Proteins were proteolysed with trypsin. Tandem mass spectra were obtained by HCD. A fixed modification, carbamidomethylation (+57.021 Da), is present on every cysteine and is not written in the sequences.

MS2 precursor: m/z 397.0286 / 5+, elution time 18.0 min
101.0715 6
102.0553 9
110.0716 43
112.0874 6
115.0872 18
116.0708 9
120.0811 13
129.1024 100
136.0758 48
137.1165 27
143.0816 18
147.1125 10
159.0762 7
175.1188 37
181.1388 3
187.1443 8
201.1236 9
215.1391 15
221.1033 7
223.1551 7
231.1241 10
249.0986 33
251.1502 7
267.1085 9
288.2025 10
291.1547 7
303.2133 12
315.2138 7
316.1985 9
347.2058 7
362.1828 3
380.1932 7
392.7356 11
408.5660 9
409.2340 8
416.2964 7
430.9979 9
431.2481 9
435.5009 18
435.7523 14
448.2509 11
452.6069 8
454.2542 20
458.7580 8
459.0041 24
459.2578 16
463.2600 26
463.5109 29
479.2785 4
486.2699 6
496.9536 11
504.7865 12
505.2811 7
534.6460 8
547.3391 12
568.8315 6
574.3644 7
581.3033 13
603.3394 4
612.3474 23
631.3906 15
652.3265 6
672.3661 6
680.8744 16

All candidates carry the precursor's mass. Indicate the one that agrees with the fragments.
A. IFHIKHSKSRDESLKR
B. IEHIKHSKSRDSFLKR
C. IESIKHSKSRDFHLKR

The peptide is IEHIKHSKSRDSFLKR (B).

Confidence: confident
Fragment ions:
175.12 y1
303.21 y2
416.30 y3
504.79 y8^2
568.83 y9^2
612.35 y10^2
408.57 y10^3
680.87 y11^2
454.25 y11^3
496.95 y12^3
534.65 y13^3
380.19 b3
603.34 y10-H2O^2
672.37 y11-NH3^2
362.18 b3-H2O
215.14 a2
102.06 Imm-E
110.07 Imm-H
112.09 Imm-R-NH3
120.08 Imm-F